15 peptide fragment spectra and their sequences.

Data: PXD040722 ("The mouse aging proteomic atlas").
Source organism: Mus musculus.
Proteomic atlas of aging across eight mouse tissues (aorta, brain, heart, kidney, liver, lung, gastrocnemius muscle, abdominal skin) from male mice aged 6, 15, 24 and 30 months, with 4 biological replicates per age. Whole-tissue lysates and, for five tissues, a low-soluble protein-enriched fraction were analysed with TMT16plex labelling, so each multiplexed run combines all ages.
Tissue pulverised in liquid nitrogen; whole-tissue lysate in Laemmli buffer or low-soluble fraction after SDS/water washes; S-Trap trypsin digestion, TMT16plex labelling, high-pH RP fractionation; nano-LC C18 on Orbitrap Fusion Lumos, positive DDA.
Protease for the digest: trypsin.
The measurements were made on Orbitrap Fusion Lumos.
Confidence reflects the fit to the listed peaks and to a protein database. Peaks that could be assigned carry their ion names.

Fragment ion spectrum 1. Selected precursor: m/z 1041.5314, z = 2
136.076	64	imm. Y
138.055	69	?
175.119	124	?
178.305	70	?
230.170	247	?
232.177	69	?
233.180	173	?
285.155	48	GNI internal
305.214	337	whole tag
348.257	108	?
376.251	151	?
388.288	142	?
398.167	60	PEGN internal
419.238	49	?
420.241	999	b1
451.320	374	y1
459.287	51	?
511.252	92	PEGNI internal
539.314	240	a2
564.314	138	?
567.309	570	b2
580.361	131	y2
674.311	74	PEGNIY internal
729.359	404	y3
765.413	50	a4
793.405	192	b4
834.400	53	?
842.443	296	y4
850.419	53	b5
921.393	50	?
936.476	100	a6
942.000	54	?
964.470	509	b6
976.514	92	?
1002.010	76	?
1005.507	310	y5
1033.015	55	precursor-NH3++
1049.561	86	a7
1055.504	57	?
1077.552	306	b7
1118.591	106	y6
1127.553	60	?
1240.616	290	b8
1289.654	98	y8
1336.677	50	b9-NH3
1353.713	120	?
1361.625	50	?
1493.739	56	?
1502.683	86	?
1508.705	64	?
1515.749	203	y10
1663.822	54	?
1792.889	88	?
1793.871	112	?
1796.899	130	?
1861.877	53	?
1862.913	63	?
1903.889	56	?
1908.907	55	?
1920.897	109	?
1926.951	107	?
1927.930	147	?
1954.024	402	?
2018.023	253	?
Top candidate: [+304.2071]-DFPEGNIYLC[+45.9877]EK[+304.2071], probability 90%
Source protein: Lipid droplet-associated hydrolase (Ldah, Q8BVA5); Taxon: Mus musculus

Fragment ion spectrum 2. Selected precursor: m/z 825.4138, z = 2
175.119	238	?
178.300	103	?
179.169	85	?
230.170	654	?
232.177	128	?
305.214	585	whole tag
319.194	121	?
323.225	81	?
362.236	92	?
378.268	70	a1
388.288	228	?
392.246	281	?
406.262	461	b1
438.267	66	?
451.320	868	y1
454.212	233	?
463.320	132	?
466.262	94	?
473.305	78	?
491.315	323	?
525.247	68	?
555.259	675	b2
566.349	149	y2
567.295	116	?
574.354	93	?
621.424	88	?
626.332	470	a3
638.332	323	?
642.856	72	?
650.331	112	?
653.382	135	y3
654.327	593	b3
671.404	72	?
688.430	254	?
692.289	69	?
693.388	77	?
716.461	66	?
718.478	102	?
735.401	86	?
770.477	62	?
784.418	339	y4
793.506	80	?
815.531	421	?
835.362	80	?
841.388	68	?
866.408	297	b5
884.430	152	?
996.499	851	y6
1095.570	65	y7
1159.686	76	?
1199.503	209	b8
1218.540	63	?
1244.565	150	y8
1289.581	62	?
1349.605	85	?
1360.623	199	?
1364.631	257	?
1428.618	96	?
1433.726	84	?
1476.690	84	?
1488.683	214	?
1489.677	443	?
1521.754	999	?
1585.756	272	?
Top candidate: [+304.2071]-TC[+45.9877]VPDMSDK[+304.2071], probability 90%
Source protein: Diacylglycerol kinase alpha (Dgka, O88673); Taxon: Mus musculus

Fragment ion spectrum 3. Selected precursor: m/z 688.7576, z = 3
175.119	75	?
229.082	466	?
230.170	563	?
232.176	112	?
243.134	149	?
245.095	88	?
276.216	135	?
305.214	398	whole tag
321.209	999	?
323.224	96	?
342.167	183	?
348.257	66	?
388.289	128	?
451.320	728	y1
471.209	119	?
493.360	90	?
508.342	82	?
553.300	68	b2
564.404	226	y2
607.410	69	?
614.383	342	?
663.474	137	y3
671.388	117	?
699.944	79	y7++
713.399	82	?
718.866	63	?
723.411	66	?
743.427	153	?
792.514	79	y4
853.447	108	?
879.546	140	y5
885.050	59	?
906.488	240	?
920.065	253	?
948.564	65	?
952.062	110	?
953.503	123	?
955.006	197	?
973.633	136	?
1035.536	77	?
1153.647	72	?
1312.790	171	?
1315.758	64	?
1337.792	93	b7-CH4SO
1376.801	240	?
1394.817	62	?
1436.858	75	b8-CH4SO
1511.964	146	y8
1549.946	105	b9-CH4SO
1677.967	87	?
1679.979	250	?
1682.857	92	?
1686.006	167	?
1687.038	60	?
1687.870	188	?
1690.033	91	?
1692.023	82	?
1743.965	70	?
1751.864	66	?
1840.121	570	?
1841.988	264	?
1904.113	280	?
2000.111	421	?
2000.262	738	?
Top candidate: [TMTpro]-M[Oxidation]TISK[TMTpro]SEVLK[TMTpro], probability 90%
Elemental formula: C73[13C]21H165N15[15N]6O26S; Precursor error: +1.3 ppm; Source protein: Integrin alpha-1 (Itga1, Q3V3R4); Taxon: Mus musculus

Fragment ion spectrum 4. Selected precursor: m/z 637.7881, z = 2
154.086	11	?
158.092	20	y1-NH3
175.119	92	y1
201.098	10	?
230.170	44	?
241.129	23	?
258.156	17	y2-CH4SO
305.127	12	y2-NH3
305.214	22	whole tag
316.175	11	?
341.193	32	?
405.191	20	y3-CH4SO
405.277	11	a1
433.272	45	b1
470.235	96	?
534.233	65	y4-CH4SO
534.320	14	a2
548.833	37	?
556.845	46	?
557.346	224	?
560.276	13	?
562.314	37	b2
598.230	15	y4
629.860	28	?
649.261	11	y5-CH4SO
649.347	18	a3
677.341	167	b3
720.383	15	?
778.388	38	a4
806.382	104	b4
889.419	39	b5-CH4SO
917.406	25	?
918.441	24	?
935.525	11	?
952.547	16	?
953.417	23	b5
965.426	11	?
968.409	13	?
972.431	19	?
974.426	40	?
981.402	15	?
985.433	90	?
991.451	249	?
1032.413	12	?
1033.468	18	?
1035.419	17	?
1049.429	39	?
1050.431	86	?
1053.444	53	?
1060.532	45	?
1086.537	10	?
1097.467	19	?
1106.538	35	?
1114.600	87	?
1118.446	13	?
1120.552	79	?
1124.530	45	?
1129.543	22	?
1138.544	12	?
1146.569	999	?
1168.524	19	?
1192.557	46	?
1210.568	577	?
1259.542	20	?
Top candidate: [TMTpro]-QEDEM[Oxidation]M[Oxidation]R, probability 90%
Elemental formula: C43[13C]7H84N12[15N]2O20S2; Precursor error: +1.0 ppm; Source protein: Actin-related protein 2/3 complex subunit 3 (Arpc3, Q9JM76); Taxon: Mus musculus

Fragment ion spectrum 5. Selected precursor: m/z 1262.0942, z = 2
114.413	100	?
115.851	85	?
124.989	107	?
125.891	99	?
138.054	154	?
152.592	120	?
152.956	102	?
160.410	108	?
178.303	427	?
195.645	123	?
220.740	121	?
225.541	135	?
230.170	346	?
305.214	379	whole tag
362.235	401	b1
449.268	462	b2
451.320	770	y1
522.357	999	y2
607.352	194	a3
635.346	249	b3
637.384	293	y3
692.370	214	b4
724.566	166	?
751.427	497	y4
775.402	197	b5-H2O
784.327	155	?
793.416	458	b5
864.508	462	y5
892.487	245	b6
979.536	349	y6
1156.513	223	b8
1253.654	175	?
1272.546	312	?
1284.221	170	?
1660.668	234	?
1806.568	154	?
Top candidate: [+304.2071]-GSWGTVC[+45.9877]DDSWDLNDAK[+304.2071], probability 90%
Source protein: Scavenger receptor cysteine-rich type 1 protein M130 (Cd163, Q2VLH6); Taxon: Mus musculus

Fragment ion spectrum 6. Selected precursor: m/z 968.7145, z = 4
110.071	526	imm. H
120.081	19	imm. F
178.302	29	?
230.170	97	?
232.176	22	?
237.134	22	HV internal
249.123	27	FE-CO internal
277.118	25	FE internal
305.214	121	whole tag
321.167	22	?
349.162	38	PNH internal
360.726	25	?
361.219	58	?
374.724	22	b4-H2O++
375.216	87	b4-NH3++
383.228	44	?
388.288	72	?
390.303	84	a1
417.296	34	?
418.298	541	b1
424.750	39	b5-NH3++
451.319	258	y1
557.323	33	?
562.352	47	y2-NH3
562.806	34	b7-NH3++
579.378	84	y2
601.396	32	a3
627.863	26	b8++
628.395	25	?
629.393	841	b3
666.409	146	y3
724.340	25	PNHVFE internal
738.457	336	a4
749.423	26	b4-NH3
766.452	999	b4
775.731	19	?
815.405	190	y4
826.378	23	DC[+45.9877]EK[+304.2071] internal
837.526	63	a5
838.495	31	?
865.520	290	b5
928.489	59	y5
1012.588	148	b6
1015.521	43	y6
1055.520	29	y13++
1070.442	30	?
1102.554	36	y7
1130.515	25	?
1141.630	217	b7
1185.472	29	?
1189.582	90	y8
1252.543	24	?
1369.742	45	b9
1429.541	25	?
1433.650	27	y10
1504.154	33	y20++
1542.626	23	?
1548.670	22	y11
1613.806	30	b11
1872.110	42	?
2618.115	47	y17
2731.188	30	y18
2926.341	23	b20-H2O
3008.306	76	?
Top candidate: [+304.2071]-IPNHVFEIDEDC[+45.9877]EK[+304.2071]DEDSSSLC[+45.9877]SQK[+304.2071], probability 90%
Source protein: Dedicator of cytokinesis protein 11 (Dock11, A2AF47); Taxon: Mus musculus

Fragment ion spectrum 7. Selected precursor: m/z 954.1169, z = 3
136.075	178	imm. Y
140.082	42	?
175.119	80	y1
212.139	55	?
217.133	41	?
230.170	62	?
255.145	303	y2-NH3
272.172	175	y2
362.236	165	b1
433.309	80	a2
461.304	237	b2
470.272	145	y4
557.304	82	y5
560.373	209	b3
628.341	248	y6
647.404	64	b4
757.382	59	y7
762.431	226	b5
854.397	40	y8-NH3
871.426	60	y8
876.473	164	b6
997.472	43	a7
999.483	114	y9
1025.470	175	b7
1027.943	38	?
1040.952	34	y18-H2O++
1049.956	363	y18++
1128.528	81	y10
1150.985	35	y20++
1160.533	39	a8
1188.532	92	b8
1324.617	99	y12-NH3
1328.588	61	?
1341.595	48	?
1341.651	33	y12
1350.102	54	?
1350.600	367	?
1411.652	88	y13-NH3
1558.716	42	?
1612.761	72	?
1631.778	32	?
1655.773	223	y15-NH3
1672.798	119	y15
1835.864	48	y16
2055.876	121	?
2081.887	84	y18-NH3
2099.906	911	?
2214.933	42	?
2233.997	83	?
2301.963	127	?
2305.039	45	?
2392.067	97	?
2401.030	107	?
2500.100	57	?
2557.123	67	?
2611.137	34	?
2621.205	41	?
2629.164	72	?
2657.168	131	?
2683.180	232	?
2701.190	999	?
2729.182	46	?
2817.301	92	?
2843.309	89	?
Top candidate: [+304.2071]-GVVSDNC[+45.9877]YPFSGREQNEASPTPR, probability 90%
Source protein: Tubulointerstitial nephritis antigen-like (Tinagl1, Q99JR5); Taxon: Mus musculus

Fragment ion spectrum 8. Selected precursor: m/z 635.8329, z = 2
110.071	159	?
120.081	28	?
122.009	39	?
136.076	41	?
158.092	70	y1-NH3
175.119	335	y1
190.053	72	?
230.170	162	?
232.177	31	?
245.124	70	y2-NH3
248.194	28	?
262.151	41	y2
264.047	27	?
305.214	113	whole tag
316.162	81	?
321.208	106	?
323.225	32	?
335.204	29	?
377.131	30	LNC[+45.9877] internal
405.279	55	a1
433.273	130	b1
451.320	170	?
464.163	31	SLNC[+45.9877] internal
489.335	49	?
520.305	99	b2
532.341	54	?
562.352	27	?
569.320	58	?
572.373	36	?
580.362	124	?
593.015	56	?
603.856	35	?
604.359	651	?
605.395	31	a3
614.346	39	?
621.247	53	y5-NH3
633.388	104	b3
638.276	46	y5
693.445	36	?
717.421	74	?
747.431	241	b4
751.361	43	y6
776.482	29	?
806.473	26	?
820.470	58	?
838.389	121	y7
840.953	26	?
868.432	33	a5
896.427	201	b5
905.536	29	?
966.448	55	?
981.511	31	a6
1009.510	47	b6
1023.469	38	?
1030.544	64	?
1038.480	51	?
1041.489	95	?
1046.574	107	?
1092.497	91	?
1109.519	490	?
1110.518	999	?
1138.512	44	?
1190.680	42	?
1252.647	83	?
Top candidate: [+304.2071]-QSLNC[+45.9877]LSR, probability 90%
Source protein: Glutathione S-transferase LANCL1 (Lancl1, O89112); Taxon: Mus musculus

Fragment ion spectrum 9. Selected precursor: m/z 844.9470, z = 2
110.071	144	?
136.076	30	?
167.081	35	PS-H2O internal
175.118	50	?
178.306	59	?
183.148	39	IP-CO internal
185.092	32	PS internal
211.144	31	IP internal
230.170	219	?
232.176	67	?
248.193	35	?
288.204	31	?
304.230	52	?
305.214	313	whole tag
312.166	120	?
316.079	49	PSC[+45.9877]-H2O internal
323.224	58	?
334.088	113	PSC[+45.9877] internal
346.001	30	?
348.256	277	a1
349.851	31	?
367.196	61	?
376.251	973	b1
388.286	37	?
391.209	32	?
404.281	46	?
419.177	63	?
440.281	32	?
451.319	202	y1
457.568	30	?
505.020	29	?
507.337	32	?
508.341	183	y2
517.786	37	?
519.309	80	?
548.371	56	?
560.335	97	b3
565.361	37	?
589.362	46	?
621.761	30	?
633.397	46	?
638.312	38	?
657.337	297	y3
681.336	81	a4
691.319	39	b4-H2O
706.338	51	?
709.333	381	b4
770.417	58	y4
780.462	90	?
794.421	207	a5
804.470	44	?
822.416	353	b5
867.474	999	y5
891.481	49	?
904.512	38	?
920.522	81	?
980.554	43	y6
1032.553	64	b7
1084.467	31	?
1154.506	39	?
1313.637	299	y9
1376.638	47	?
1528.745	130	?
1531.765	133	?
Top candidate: [+304.2071]-APSC[+45.9877]IPIC[+45.9877]GK[+304.2071], probability 90%
Source protein: Inactive serine protease PAMR1 (Pamr1, Q8BU25); Taxon: Mus musculus

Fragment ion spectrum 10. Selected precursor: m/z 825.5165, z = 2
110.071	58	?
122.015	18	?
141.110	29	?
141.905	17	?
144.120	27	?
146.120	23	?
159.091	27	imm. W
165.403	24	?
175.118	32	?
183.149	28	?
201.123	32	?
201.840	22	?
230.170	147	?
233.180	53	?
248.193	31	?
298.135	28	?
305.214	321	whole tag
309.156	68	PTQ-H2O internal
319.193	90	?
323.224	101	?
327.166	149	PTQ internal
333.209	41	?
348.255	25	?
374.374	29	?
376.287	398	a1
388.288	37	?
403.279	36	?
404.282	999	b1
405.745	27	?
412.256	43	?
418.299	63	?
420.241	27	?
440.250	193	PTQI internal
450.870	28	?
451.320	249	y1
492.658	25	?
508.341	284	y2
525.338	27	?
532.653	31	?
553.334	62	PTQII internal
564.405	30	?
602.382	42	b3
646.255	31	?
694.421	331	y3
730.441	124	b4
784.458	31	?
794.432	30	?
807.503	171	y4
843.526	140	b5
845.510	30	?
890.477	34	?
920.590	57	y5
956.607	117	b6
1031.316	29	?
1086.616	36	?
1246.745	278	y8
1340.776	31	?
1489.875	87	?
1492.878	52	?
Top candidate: [TMTpro]-VPTQIIWGK[TMTpro], probability 99%
Elemental formula: C66[13C]14H130N14[15N]4O18; Precursor error: +1.4 ppm; Source protein: Monoacylglycerol lipase ABHD6 (Abhd6, Q8R2Y0); Taxon: Mus musculus

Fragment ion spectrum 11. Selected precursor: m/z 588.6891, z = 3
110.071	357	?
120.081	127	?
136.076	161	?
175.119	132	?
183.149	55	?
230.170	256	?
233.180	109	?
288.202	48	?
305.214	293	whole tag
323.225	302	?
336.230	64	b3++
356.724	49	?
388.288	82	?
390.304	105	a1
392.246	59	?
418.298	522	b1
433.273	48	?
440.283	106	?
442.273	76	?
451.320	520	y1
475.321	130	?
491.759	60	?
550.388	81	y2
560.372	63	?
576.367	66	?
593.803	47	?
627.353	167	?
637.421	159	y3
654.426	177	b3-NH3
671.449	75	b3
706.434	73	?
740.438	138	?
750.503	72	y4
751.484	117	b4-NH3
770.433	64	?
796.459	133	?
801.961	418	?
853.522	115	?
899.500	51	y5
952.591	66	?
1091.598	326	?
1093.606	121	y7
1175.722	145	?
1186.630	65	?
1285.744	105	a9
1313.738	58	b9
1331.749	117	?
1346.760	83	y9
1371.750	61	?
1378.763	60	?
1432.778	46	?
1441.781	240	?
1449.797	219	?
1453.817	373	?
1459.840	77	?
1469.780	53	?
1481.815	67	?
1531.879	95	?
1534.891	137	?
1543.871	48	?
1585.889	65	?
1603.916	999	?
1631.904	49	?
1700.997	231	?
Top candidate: [+304.2071]-LPRPPC[+45.9877]ISVK[+304.2071], probability 90%
Source protein: Specifically androgen-regulated gene protein (Sarg, Q8BI29); Taxon: Mus musculus

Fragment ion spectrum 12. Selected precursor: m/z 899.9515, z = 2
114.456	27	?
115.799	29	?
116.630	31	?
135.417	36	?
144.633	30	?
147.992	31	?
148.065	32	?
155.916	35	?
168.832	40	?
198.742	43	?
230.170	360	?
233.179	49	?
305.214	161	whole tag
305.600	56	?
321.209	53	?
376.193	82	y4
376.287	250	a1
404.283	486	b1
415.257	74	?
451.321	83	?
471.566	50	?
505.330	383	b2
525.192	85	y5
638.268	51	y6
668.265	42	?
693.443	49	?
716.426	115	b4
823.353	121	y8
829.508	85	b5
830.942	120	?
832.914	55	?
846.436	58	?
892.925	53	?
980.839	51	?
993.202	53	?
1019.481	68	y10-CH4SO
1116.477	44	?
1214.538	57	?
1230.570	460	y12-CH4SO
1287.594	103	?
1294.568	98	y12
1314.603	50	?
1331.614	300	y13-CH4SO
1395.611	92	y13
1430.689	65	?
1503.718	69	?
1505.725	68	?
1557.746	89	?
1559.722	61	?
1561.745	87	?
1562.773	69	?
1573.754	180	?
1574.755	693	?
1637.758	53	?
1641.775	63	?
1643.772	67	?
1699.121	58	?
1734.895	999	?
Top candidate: [+304.2071]-VTPNLM[+15.9949]GQLC[+45.9877]GSGR, probability 90%

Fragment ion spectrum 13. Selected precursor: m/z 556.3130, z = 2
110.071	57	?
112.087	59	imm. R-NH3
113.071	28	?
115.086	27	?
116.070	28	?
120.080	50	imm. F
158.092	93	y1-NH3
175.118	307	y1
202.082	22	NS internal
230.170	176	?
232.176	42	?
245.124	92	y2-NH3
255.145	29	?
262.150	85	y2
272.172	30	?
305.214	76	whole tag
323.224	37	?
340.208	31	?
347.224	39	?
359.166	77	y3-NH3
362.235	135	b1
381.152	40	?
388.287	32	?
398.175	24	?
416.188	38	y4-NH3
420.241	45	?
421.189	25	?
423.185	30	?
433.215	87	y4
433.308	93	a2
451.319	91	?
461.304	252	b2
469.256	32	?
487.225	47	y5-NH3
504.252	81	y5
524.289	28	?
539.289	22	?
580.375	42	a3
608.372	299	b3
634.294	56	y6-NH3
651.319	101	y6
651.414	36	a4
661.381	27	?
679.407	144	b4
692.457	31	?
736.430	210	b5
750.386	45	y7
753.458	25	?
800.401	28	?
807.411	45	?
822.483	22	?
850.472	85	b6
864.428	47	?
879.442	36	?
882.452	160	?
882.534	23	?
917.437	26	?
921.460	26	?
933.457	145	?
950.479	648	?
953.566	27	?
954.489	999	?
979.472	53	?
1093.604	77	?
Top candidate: [TMTpro]-GVFAGNSR, probability 99%
Elemental formula: C42[13C]7H79N13[15N]2O14; Precursor error: +0.7 ppm; Source protein: Protoporphyrinogen oxidase (Ppox, P51175); Taxon: Mus musculus

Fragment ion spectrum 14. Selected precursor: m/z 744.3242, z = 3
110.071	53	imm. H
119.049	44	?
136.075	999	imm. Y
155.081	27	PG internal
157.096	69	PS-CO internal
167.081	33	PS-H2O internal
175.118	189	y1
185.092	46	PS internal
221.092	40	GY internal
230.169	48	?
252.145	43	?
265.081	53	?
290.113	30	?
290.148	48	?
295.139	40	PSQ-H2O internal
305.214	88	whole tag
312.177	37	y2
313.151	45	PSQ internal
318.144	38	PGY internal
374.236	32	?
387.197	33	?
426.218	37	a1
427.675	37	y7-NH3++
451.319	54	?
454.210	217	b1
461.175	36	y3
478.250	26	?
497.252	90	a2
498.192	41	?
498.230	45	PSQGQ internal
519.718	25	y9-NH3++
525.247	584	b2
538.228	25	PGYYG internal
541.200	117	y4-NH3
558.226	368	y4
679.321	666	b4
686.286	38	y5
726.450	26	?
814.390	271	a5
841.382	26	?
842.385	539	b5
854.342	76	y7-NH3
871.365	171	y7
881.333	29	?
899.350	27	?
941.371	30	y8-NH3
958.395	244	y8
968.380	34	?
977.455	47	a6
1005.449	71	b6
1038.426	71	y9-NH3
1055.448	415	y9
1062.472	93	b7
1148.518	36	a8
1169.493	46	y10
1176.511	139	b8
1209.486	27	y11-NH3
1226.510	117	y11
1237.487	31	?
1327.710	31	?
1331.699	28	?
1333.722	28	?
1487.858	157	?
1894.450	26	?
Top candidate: [+304.2071]-C[+45.9877]APGYYGNPSQGQPC[+45.9877]HR, probability 90%
Source protein: Basement membrane-specific heparan sulfate proteoglycan core protein (Hspg2, Q05793); Taxon: Mus musculus

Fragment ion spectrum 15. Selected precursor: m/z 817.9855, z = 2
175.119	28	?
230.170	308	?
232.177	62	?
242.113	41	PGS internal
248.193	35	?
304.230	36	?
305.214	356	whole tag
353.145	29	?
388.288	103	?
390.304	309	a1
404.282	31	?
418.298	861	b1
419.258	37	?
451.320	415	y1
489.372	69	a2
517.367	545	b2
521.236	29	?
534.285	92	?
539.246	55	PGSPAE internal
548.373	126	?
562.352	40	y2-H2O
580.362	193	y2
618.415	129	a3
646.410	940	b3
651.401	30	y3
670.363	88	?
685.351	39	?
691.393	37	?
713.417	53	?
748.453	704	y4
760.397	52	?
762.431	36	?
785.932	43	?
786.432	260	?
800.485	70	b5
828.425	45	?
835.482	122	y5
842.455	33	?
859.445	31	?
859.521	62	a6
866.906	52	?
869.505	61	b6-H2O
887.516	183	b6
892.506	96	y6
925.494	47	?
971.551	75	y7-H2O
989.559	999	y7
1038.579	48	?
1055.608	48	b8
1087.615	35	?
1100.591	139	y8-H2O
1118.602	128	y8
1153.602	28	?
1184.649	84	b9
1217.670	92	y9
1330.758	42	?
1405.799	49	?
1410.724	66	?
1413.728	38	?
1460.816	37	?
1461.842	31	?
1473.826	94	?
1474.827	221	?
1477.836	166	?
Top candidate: [TMTpro]-LVEPGSPAEK[TMTpro], probability 99%
Elemental formula: C61[13C]14H125N13[15N]4O22; Precursor error: +1.7 ppm